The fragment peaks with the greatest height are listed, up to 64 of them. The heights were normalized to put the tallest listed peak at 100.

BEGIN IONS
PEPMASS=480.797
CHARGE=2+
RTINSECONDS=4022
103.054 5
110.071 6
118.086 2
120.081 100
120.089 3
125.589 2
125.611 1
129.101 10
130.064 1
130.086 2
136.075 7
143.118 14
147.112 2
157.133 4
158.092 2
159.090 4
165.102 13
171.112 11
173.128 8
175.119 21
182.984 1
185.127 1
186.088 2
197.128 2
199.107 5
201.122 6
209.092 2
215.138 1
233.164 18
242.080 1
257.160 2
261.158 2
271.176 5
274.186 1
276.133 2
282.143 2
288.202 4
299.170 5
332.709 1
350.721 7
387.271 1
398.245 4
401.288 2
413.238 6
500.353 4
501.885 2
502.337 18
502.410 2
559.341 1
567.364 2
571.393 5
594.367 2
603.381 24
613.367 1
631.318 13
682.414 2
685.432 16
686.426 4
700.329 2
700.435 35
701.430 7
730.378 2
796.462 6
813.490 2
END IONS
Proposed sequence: LFPTTLIR (prob. 0.99)
PTMs: none | Calculated mass: 959.5804 Da | Intensity explained: 59% | Cleavages seen: 6 of 7 | Precursor neutral mass: 959.579 Da | Cleavage: one end was not made by the enzyme
What each peak is: immonium F (120.08), y1-NH3 (158.09), internal PT-CO (171.11), y1 (175.12), internal TL-H2O (197.13), internal PT (199.11), internal TL (215.14), a2 (233.16), b2 (261.16), y2-NH3 (271.18), y2 (288.20), y6^2 (350.72), y3 (401.29), internal PTTL (413.24), y4 (502.34), y5 (603.38), y6 (700.44)

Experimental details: Organisms in this study: Mycobacterium tuberculosis and Homo sapiens. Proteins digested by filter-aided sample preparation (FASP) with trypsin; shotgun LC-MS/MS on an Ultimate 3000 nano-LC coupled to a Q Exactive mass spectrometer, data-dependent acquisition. Sample conditions: extract: FASP tryptic digest. Proteolysis was carried out with trypsin. Acquisition: HCD on Q Exactive.